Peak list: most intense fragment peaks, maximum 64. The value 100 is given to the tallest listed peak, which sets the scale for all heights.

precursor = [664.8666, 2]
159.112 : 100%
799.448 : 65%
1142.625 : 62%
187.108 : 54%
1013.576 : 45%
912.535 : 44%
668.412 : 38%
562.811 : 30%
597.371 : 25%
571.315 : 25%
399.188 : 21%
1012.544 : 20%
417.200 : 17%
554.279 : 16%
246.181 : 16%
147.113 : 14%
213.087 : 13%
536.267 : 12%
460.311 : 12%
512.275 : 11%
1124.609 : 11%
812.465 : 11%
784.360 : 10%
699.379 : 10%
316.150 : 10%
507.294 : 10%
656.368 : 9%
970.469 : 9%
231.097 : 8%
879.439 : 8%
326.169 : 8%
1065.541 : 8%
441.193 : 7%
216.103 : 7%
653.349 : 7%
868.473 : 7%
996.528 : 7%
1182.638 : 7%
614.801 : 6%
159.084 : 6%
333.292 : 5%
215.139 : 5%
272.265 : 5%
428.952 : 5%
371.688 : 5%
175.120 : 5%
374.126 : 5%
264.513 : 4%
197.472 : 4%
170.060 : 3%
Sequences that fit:
#1 SVETLMAHTIVK (confidence 99%)
Modifications: none
Elemental formula: C58H101N15O18S
Monoisotopic mass: 1327.7170 Da
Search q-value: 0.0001
Neutral mass: 1327.719 Da
Fragment annotation:
y1 147.113
y2 246.181
y4 460.311
y5 597.371
y6 668.412
y7 799.448
y8 912.535
y9 1013.576
y9 2+ 507.294
y10 1142.625
b2 187.108
b3 316.150
b4 417.200
b9 970.469
y10-H2O 1124.609
y10-H2O 2+ 562.811
b4-H2O 399.188
b5-H2O 512.275
b10-H2O 1065.541
a2 159.112
int ET-H2O 213.087
int TL 215.139
int ET 231.097
int MAHT 441.193

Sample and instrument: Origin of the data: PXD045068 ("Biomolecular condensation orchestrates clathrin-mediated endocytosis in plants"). The sample was taken from Arabidopsis thaliana. Conditions of this sample: strain: PSB-D; material: cell suspension culture. The protease used was trypsin. The data come from Q Exactive.